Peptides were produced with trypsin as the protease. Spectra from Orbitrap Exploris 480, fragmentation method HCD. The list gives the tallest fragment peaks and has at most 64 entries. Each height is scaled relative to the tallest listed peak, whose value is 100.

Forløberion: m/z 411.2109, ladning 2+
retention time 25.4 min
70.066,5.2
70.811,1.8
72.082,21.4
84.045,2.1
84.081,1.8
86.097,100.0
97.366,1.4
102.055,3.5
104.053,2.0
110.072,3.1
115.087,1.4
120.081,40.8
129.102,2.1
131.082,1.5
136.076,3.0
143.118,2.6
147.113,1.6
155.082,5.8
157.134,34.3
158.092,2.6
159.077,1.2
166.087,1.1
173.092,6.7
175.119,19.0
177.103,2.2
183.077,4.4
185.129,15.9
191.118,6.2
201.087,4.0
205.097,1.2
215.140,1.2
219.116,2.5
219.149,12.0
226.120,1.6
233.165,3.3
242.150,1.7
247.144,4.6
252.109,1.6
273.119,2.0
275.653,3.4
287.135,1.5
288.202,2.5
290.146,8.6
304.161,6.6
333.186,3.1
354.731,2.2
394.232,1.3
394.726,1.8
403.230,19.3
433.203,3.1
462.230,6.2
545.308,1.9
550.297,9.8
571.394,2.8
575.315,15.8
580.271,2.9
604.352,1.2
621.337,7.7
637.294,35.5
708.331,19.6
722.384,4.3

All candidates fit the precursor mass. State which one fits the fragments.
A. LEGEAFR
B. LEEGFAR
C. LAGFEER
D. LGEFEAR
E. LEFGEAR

Choice C (LAGFEER).

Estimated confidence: high
Peak identities: imm(E-H2O) at 84.045; imm(L/I) at 86.097; imm(E) at 102.055; imm(F) at 120.081; a_2 at 157.134; y_1-NH3 at 158.092; y_1 at 175.119; GF-CO internal at 177.103; b_2 at 185.129; GF internal at 205.097; b_3 at 242.150; y_2-NH3 at 287.135; y_2 at 304.161; y_3 at 433.203; y_4 at 580.271; y_5 at 637.294; y_6 at 708.331